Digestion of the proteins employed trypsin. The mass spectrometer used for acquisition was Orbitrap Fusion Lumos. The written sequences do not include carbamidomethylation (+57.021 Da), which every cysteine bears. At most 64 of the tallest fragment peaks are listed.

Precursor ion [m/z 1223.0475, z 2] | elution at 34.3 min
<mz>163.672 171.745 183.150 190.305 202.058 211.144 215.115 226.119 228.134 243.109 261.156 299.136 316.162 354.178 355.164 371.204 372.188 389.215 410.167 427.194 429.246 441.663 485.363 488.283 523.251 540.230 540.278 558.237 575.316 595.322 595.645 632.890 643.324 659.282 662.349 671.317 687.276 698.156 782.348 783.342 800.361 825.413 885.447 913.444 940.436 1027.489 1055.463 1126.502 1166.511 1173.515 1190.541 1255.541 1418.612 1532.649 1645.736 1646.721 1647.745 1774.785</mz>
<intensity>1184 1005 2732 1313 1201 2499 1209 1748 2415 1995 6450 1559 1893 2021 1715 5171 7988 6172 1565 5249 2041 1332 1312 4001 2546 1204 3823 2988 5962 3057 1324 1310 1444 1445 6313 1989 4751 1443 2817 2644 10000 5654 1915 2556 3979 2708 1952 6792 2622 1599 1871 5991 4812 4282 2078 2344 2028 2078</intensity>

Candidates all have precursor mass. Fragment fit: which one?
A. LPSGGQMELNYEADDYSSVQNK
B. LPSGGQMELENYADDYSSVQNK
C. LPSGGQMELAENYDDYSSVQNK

Candidate A, LPSGGQMELNYEADDYSSVQNK. The counts of b and y ions that match are 22 for A, 18 for B and 17 for C.

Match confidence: 0.99
Labelled peaks: a2 at 183.150; b2 at 211.144; internal-QN-CO at 215.115; internal-LN at 228.134; internal-QN at 243.109; y2 at 261.156; internal-PSGG at 299.136; y3-H2O at 371.204; y3-NH3 at 372.188; y3 at 389.215; internal-PSGGQ at 427.194; y4 at 488.283; b6-NH3 at 523.251; b6 at 540.278; internal-PSGGQM at 558.237; y5 at 575.316; a7 at 643.324; y6 at 662.349; b7 at 671.317; b8-H2O at 782.348; b8-NH3 at 783.342; b8 at 800.361; y7 at 825.413; a9 at 885.447; b9 at 913.444; y8 at 940.436; b10 at 1027.489; y9 at 1055.463; y10 at 1126.502; y21²⁺ at 1166.511; b11-NH3 at 1173.515; b11 at 1190.541; y11 at 1255.541; y12 at 1418.612; y13 at 1532.649; y14 at 1645.736; y15 at 1774.785